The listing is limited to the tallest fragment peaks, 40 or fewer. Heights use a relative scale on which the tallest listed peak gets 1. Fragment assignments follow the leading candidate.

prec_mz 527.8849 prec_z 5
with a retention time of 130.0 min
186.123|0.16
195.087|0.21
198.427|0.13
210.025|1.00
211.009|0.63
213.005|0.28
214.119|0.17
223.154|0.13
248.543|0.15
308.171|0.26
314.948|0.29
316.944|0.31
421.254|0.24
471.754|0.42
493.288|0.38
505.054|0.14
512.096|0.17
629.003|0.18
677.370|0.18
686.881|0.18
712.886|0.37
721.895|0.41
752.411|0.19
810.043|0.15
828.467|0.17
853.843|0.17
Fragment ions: y(8)^2 at 493.288 | y(13)^2 at 721.895 | y(15)^2 at 828.467 | b(2) at 195.087 | b(3) at 308.171 | b(4) at 421.254 | b(7) at 752.411 | y(12)-H2O^2 at 677.370 | y(13)-H2O^2 at 712.886
Proposed peptides:
#1 GHLLPSFPMNVASAIDGRAQELRR | 90%
PTMs: none
Elemental formula: C114H187N37O33S
Calculated monoisotopic mass: 2634.3813 Da
Bonds covered: 7 of 23
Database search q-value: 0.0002

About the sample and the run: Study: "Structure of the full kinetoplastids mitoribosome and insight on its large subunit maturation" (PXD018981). The study's record names Leishmania tarentolae and Trypanosoma cruzi cruzi. Protease used: trypsin. Instrument = Q Exactive.